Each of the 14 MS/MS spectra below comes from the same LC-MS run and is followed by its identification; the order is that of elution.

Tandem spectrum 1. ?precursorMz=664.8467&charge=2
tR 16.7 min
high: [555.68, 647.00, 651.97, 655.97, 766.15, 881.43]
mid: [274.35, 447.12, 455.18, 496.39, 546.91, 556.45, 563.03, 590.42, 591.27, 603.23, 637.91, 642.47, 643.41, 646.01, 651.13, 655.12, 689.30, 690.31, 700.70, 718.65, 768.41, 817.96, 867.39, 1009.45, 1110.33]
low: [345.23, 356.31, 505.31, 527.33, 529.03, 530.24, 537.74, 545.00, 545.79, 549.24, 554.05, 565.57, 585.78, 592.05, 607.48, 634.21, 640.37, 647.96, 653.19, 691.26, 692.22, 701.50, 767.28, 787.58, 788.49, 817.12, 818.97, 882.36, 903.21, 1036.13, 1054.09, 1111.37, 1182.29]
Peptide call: FATQDYGVATKK (0.99)
Explained intensity: 43% | Order taken from the database: G7-V8, A9-K11
Ions assigned: 447.12 y4, 505.31 y9^2+, 545.00 b5-H2O, 555.68 y10^2+, 563.03 b5, 591.27 y11^2+, 603.23 y6, 655.97 p-H2O^2+, 766.15 y7, 767.28 y7 13C, 881.43 y8, 1009.45 y9, 1110.33 y10, 1111.37 y10 13C, 1182.29 b11

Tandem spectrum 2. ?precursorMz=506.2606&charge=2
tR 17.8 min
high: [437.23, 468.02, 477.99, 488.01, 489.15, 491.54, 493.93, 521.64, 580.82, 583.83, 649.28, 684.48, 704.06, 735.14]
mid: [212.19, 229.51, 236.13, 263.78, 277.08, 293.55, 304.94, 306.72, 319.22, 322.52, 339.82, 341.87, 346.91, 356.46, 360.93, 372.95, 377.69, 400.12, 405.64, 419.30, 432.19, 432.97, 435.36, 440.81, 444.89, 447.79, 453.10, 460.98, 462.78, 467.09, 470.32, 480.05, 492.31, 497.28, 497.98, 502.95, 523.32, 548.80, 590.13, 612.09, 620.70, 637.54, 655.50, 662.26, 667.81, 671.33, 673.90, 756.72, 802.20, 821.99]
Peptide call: YLDVSSTAR (0.90)
Explained intensity: 6% | Order taken from the database: Y1-L2, D3-R9
Ions assigned: 277.08 b2, 497.28 p-H2O^2+, 735.14 y7

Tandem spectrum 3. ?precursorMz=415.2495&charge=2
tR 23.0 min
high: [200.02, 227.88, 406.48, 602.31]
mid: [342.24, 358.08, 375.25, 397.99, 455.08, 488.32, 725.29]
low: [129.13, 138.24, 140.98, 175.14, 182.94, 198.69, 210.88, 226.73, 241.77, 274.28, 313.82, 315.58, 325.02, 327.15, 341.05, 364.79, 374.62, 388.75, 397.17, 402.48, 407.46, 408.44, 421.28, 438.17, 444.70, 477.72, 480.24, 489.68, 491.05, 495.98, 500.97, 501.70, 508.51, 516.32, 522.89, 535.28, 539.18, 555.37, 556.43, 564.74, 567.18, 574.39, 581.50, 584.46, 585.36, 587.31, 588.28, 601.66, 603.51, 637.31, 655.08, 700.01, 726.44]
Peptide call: NLNLTVR (0.99)
Explained intensity: 68% | Order taken from the database: N1-L2
Ions assigned: 175.14 y1, 200.02 a2, 227.88 b2, 274.28 y2, 325.02 b3-NH3, 342.24 b3, 358.08 y3-NH3 or y6^2+, 375.25 y3, 406.48 p-H2O^2+, 455.08 b4, 488.32 y4, 585.36 y5-NH3, 602.31 y5, 603.51 y5 13C, 637.31 b6-H2O

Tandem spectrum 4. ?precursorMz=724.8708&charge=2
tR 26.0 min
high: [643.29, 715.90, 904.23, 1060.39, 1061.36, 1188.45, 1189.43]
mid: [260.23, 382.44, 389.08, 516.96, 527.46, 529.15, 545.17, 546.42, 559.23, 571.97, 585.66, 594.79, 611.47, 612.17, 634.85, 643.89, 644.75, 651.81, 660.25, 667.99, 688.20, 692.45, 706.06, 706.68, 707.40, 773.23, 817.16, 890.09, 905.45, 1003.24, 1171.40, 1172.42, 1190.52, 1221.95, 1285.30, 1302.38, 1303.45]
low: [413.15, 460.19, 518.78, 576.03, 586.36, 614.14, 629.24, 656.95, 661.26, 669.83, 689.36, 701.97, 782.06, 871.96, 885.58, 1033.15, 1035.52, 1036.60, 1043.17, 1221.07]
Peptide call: YPQGVSEEGIEIK (0.99)
Explained intensity: 59% | Order taken from the database: G9-E11
Ions assigned: 389.08 b3 or y3, 545.17 b5, 559.23 y5, 585.66 y11-H2O^2+, 594.79 y11^2+, 614.14 b6-H2O, 643.29 y12^2+, 688.20 y6, 689.36 y6 13C, 715.90 p-H2O^2+, 817.16 y7, 890.09 b8, 904.23 y8, 1003.24 y9, 1060.39 y10, 1061.36 y10 13C, 1171.40 b11-H2O or y11-NH3, 1188.45 y11, 1189.43 b11, 1190.52 b11 13C, 1302.38 b12, 1303.45 b12 13C

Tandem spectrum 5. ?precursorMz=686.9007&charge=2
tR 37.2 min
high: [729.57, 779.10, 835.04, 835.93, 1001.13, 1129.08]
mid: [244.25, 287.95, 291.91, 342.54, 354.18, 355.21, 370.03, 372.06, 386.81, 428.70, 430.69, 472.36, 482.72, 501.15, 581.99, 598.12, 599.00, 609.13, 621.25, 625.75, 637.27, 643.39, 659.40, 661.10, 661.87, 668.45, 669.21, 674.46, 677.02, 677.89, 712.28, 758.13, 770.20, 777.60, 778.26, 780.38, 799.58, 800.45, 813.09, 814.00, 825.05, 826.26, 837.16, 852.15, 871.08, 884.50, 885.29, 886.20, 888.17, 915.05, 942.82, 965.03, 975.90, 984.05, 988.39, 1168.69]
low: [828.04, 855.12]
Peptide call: LAEAYLNIIQPK (0.99)
Explained intensity: 18% | Order taken from the database: L1-A4, Y5-L6, P11-K12
Ions assigned: 244.25 y2, 372.06 y3, 598.12 y5, 661.10 b6, 677.89 p-H2O^2+, 712.28 y6, 758.13 b7-NH3, 888.17 b8, 988.39 y8, 1001.13 b9

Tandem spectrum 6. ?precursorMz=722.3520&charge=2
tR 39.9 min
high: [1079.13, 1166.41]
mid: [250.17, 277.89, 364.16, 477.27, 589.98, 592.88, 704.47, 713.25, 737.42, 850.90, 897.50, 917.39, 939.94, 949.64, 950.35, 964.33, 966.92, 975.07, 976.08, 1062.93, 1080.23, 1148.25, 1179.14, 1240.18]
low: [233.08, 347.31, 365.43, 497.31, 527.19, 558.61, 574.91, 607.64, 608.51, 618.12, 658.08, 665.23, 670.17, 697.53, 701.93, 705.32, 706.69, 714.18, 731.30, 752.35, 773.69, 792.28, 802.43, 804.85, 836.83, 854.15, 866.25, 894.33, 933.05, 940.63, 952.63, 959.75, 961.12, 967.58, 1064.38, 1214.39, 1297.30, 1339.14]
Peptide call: NYSDINFLIC[Carbamidomethyl]GK (0.99)
Explained intensity: 46% | Order taken from the database: none
Ions assigned: 277.89 b2, 364.16 y3, 477.27 y4, 589.98 y5, 592.88 b5, 665.23 y11^2+, 713.25 p-H2O^2+, 737.42 y6, 854.15 b7, 950.35 b8-NH3, 964.33 y8, 1079.13 y9, 1148.25 y10-H2O, 1166.41 y10, 1240.18 b10, 1297.30 b11

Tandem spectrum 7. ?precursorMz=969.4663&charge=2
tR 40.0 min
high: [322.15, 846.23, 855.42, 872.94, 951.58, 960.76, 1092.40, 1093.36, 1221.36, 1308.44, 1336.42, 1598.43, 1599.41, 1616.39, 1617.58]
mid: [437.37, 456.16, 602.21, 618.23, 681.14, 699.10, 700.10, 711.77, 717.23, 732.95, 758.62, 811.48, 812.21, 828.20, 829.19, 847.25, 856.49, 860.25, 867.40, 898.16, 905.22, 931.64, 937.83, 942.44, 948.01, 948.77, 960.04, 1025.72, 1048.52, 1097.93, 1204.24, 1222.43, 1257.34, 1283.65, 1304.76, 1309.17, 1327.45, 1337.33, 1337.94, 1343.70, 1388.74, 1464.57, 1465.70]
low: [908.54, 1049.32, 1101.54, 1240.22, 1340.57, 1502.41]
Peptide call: EVSASKDEPQWMLDFR (0.99)
Explained intensity: 57% | Order taken from the database: E1-V2, S3-S5, P9-Q10, L13-D14, F15-R16
Ions assigned: 322.15 y2, 456.16 b5-H2O, 602.21 b6, 681.14 y5, 699.10 b7-H2O, 717.23 b7, 732.95 y11^2+, 828.20 b8-H2O, 846.23 b8, 847.25 b8 13C, 855.42 y14^2+, 867.40 y6, 960.76 p-H2O^2+, 1092.40 y8, 1093.36 y8 13C, 1221.36 y9, 1222.43 y9 13C, 1240.22 b11-NH3, 1257.34 b11, 1336.42 y10, 1337.33 y10 13C, 1388.74 b12, 1464.57 y11, 1465.70 y11 13C, 1616.39 b14, 1617.58 b14 13C

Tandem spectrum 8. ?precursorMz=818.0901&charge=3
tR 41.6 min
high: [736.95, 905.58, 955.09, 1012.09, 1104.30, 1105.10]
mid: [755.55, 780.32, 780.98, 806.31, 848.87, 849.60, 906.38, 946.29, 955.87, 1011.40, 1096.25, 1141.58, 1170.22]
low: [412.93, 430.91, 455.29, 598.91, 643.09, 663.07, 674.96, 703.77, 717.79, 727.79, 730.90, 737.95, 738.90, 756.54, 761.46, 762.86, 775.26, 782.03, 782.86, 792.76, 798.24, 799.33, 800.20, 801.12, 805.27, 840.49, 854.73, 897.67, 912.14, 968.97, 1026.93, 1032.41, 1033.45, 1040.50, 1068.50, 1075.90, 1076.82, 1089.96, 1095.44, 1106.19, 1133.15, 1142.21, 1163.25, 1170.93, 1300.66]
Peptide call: LMGEIVLATAEKTADRNGFGC[Carbamidomethyl]AK (0.99)
Explained intensity: 42% | Order taken from the database: G3-E4, A8-T9, A10-E11, A14-K23
Ions assigned: 598.91 y11^2+, 663.07 y12^2+, 736.95 y21^3+, 762.86 y14^2+, 848.87 y16^2+, 905.58 y17^2+, 946.29 y18-H2O^2+ or y18-NH3^2+, 955.09 y18^2+, 1011.40 y19^2+, 1095.44 y10, 1104.30 y21^2+, 1170.22 y22^2+

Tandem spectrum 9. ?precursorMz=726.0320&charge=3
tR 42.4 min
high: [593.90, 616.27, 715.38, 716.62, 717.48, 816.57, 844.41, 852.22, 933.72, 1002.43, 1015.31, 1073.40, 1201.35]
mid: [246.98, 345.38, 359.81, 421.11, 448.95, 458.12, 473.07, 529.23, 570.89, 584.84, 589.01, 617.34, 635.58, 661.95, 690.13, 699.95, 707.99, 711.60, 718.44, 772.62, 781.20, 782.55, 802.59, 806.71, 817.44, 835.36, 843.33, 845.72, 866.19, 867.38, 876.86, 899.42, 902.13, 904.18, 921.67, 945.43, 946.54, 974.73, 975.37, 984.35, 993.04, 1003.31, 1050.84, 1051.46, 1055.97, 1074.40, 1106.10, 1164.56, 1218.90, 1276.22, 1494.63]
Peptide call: DKDAVVSALLIC[Carbamidomethyl]EM[Oxidation]AAYYK (0.99)
Explained intensity: 30% | Order taken from the database: D1-V5, V6-S7, A8-L9, C12-E13
Ions assigned: 473.07 y3, 529.23 b5, 707.99 b13^2+, 715.38 b7, 781.20 b14^2+, 843.33 b16-H2O^2+, 852.22 b16^2+, 899.42 b9, 933.72 b17^2+, 1015.31 b18^2+, 1051.46 y8, 1164.56 y9

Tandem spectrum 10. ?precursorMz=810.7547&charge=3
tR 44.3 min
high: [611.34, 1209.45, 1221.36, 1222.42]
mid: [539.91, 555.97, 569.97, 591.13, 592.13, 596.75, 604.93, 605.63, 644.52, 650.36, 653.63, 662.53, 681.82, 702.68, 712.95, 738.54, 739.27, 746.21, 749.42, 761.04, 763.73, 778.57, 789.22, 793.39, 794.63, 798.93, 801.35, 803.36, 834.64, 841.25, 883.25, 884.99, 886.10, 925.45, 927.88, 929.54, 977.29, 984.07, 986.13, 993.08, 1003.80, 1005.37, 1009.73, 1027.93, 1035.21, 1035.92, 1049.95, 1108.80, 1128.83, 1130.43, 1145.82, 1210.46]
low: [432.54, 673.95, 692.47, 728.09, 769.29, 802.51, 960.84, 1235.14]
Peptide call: LTAIHQDILGFPDGYDTLVGER (0.99)
Explained intensity: 31% | Order taken from the database: L1-T2, A3-F11, P12-Y15, D16-T17, G20-E21
Ions assigned: 605.63 b11^2+, 611.34 y11^2+, 789.22 y7, 929.54 b17^2+, 986.13 b18^2+, 1035.92 b19^2+, 1108.80 y20^2+, 1128.83 b21^2+, 1209.45 b11, 1210.46 b11 13C, 1221.36 y11

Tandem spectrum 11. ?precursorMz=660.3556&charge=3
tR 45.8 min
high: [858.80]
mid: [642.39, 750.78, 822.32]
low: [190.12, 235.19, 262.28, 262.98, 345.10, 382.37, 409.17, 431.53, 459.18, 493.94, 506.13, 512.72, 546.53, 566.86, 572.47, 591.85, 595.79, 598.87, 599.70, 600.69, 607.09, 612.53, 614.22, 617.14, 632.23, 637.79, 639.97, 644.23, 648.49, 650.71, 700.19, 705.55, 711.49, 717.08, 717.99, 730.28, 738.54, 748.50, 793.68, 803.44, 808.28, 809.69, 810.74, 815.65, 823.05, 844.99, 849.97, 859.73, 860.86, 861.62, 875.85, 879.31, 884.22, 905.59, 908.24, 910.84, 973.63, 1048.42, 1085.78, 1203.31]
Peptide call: YVTDTSVILNDVLDAGKR (0.99)
Explained intensity: 45% | Order taken from the database: Y1-V2, T3-D4, T5-R18
Ions assigned: 235.19 a2, 642.39 y6-NH3, 748.50 b7-H2O, 750.78 y14^2+, 849.97 y16-H2O^2+, 858.80 y16^2+

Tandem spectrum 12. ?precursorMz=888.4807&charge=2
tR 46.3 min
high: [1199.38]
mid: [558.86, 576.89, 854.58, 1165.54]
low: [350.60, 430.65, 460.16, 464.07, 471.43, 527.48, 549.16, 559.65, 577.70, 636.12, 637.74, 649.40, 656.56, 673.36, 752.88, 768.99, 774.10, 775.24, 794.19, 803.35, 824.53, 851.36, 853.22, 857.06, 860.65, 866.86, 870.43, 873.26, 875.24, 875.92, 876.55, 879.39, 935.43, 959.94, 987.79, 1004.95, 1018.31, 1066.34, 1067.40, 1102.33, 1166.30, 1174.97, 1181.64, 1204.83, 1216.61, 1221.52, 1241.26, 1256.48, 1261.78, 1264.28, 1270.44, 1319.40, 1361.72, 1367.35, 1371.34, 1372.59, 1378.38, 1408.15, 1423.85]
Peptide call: LGYATAPPIIMEQMIK (0.85)
Explained intensity: 41% | Order taken from the database: L1-A4, P8-K16
Ions assigned: 558.86 b6-H2O, 576.89 b6, 577.70 b6 13C, 1102.33 y9, 1199.38 y10, 1270.44 y11, 1367.35 b13-H2O, 1371.34 y12

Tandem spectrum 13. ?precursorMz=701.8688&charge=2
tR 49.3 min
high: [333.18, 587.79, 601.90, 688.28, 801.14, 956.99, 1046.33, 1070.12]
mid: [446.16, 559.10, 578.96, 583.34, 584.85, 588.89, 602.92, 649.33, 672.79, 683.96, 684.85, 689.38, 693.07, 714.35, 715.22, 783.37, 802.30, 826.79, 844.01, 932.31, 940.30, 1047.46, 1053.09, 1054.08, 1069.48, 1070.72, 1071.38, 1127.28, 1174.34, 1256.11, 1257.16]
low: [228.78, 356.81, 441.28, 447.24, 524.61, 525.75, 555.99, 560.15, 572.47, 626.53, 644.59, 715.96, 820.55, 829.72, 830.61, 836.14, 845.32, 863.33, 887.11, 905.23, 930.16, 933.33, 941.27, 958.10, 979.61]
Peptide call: DLQNMLEIIGEK (0.99)
Explained intensity: 66% | Order taken from the database: D1-L2, E11-K12
Ions assigned: 228.78 b2, 333.18 y3, 356.81 b3, 446.16 y4, 447.24 y4 13C, 559.10 y5, 560.15 y5 13C, 584.85 b5-NH3, 587.79 y10^2+, 601.90 b5, 602.92 b5 13C, 688.28 y6, 689.38 y6 13C, 715.22 b6, 801.14 y7, 802.30 y7 13C, 844.01 b7, 932.31 y8, 933.33 y8 13C, 940.30 b8-NH3, 941.27 b8-NH3 13C, 956.99 b8, 958.10 b8 13C, 1046.33 y9, 1047.46 y9 13C, 1070.12 b9, 1127.28 b10, 1174.34 y10

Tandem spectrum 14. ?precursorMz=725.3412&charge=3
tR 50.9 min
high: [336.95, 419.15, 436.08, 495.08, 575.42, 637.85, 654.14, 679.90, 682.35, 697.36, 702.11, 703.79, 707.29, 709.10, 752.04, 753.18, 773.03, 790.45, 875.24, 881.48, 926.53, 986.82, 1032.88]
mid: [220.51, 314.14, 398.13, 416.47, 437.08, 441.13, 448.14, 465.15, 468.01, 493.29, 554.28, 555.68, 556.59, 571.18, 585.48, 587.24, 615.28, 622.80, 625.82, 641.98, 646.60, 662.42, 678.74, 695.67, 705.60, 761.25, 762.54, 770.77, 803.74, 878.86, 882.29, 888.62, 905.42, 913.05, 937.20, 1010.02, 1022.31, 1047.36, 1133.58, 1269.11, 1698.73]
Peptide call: TTVSLLGVFDPYAEDM[Oxidation]DER (0.90)
Explained intensity: 18% | Order taken from the database: S4-L6, F9-D10, P11-Y12, A13-M16, D17-R19
Ions assigned: 419.15 y3, 441.13 y7^2+, 571.18 y9^2+, 615.28 b6, 702.11 y11^2+, 752.04 y12^2+, 878.86 b16^2+, 881.48 y7, 882.29 y7 13C, 937.20 y16^2+, 986.82 y17^2+

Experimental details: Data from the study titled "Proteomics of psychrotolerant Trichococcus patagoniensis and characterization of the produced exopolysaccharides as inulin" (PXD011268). The sample derives from Trichococcus patagoniensis. Proteolytic enzyme: trypsin. Instrument = LTQ Orbitrap; fragmentation = CID. Fragment tolerance: 0.5 m/z.